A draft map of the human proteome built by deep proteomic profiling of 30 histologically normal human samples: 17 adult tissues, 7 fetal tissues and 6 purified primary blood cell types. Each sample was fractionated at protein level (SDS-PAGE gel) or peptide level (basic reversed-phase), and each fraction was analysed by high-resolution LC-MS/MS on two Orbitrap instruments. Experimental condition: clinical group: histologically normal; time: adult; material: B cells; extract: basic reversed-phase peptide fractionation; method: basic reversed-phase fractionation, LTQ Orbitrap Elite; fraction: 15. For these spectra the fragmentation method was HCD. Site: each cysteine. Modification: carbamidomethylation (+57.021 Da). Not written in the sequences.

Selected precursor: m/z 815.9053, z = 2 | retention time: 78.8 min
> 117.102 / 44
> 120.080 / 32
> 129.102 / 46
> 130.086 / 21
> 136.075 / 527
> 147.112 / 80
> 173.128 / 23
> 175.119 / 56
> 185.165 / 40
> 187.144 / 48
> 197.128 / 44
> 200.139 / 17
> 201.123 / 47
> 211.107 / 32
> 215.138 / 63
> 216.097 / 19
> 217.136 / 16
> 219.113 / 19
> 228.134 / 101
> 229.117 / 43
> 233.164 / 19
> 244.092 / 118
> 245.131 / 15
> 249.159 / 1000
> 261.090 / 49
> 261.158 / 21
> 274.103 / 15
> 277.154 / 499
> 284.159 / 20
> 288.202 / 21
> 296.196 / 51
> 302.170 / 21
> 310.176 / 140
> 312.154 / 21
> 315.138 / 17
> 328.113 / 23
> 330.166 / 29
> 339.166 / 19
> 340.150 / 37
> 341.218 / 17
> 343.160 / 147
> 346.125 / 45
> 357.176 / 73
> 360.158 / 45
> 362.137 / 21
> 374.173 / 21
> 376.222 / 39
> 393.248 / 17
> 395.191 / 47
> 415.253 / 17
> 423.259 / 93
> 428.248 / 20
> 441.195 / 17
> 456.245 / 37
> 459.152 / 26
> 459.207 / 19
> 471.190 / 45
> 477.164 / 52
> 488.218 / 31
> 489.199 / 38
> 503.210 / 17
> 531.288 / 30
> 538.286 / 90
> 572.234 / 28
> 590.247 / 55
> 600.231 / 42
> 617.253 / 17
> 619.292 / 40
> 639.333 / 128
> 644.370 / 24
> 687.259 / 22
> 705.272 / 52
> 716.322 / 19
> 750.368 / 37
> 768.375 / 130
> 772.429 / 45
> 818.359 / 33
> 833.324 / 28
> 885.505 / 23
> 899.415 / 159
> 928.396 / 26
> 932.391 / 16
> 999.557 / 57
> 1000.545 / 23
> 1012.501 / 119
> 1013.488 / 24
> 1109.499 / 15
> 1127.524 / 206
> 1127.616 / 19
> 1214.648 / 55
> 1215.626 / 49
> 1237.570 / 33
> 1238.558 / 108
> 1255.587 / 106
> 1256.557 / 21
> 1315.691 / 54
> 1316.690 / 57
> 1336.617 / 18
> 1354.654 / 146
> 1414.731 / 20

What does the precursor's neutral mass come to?
It is 1629.796 Da, since (m/z − 1.00728) × 2 gives that value.

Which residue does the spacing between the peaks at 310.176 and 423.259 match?
A residue mass of 113.084, that of leucine or isoleucine (L/I), matches the observed gap of 113.083.

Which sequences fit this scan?
YIVQDLMETDLYK, firm

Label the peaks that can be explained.
147.112 y1, 310.176 y2, 423.259 y3, 538.286 y4, 639.333 y5, 768.375 y6, 899.415 y7, 1012.501 y8, 1127.524 y9, 1255.587 y10, 1354.654 y11, 277.154 b2, 376.222 b3, 129.102 y1-H2O, 130.086 y1-NH3, 750.368 y6-H2O, 1237.570 y10-H2O, 1238.558 y10-NH3, 619.292 y10-H2O 2+, 249.159 a2, 200.139 VQ-CO internal, 201.123 DL-CO internal, 216.097 QD-CO internal, 217.136 LM-CO internal, 228.134 VQ internal, 229.117 DL internal, 244.092 QD internal, 245.131 LM internal, 261.090 ME internal, 312.154 TDL-H2O internal, 328.113 ETD-H2O internal, 330.166 TDL internal, 341.218 IVQ internal, 343.160 VQD internal, 346.125 ETD internal, 357.176 QDL internal, 360.158 DLM internal, 362.137 MET internal, 374.173 LME internal, 456.245 IVQD internal, 459.207 ETDL internal, 477.164 METD internal, 488.218 QDLM internal, 489.199 DLME internal, 136.075 Imm-Y

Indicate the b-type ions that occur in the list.
b2 and b3.

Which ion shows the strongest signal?
The annotation at m/z 249.159 is a2, which stands for the first 2 residues (YI), charge 1+, minus CO.

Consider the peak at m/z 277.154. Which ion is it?
The peak at m/z 277.154 belongs to b2, i.e. the first 2 residues (YI), charge 1+.